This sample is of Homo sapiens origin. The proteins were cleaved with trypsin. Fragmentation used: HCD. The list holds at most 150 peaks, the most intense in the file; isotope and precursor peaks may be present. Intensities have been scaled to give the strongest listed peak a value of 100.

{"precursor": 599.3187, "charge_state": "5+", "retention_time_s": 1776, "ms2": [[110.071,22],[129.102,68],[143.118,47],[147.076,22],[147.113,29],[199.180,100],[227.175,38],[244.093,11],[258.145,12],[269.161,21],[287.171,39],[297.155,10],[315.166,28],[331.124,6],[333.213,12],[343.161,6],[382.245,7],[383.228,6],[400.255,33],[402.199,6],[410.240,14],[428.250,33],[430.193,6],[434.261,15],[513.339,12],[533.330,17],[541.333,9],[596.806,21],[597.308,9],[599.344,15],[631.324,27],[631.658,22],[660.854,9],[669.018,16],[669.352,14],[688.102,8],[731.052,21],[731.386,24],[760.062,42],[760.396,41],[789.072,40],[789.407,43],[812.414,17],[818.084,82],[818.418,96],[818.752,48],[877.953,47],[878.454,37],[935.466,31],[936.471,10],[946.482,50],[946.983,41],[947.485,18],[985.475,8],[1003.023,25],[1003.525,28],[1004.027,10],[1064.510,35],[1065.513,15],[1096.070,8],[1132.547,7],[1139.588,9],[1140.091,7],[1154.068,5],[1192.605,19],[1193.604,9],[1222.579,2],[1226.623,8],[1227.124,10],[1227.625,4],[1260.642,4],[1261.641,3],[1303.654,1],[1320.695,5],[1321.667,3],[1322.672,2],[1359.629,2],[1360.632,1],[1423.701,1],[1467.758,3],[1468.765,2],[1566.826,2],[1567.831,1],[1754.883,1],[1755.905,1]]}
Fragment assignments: 147.11 y1, 333.21 y3, 434.26 y4, 533.33 y5, 935.47 y9, 1064.51 y10, 1192.61 y11, 596.81 y11++, 1320.70 y12, 660.85 y12++, 1467.76 y13, 1566.83 y14, 1754.88 y16, 877.95 y16++, 946.48 y17++, 631.32 y17+++, 1003.02 y18++, 669.02 y18+++, 1096.07 y20++, 731.05 y20+++, 1139.59 y21++, 760.06 y21+++, 789.07 y22+++, 1226.62 y23++, 818.08 y23+++, 227.18 b2, 428.25 b5, 541.33 b6, 129.10 y1-H2O, 410.24 b5-H2O, 1321.67 b26-H2O++, 199.18 a2, 400.26 a5, 513.34 a6, 258.15 int KE, 315.17 int LGSG, 110.07 imm. H, 597.31 y11++ M+1, 631.66 y17+++ M+1, 669.35 y18+++ M+1, 731.39 y20+++ M+1, 760.40 y21+++ M+1, 789.41 y22+++ M+1, 818.42 y23+++ M+1, 818.75 y23+++ M+2, 878.45 y16++ M+1, 936.47 y9 M+1, 946.98 y17++ M+1, 947.49 y17++ M+2, 1003.53 y18++ M+1, 1004.03 y18++ M+2, 1065.51 y10 M+1, 1140.09 y21++ M+1, 1193.60 y11 M+1, 1227.12 y23++ M+1, 1227.63 y23++ M+2, 1468.77 y13 M+1, 1567.83 y14 M+1
Interpretation: ILGSGISSSSVLHGMVFKKETEGDVTSVK
Reliability: 0.99
Modifications: none
Molecular formula: C130H218N34O44S
Error: -0.5 ppm
Intensity explained: 84%
Bonds covered: 19 of 28
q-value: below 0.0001
Residues whose order the peaks leave open: G3-G5, S10-V11, G14-M15, T21-D24, S27-V28